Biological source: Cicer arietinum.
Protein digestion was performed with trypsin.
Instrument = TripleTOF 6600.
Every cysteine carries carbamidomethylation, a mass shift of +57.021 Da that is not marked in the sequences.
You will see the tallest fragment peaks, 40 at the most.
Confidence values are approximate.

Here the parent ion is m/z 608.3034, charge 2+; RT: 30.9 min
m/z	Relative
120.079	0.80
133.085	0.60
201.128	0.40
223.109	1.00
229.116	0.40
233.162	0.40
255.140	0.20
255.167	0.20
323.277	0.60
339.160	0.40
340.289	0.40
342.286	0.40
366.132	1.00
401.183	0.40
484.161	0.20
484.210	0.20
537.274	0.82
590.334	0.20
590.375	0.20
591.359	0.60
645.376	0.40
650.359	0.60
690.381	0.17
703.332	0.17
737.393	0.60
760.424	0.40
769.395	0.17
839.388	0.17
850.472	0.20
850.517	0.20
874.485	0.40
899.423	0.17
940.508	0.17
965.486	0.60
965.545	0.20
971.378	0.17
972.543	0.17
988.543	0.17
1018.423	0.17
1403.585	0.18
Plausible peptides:
* SYDLSLFQSR, 99%
Molecular formula: C54H82N14O18 | Theoretical neutral mass: 1214.5932 Da | Cleavages seen: 5 of 9 | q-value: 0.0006 | From protein: Structural maintenance of chromosomes protein (LOC101501239, A0A1S2YWE4) | Neutral mass: 1214.592 Da | Order not shown by the fragments: S1-Y2, F7-R10
Identified fragments: [(223.11, "a2"), (366.13, "b3"), (537.27, "y4"), (120.08, "imm F"), (737.39, "y6"), (650.36, "y5"), (965.49, "y8"), (850.47, "y7")]